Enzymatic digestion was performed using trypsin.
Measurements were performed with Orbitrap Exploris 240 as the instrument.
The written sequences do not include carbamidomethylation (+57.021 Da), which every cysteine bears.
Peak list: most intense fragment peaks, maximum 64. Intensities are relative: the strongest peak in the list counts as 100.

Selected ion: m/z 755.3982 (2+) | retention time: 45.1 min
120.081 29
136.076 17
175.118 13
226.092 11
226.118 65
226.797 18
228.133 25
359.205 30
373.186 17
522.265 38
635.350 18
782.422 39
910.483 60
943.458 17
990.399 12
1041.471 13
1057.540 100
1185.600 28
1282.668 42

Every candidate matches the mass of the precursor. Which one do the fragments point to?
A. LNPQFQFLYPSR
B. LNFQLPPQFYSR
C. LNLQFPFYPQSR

LNPQFQFLYPSR, listed as A. Matched b and y ions stand at 10 for A, 3 for B and 3 for C.

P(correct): 99%
Fragment ions: 1057.540 is y8, 226.118 is PQ internal, 910.483 is y7, 1282.668 is y10, 782.422 is y6, 522.265 is y4, 359.205 is y3, 120.081 is Imm-F, 1185.600 is y9, 228.133 is b2, 635.350 is y5, 373.186 is PQF internal, 136.076 is Imm-Y, 175.118 is y1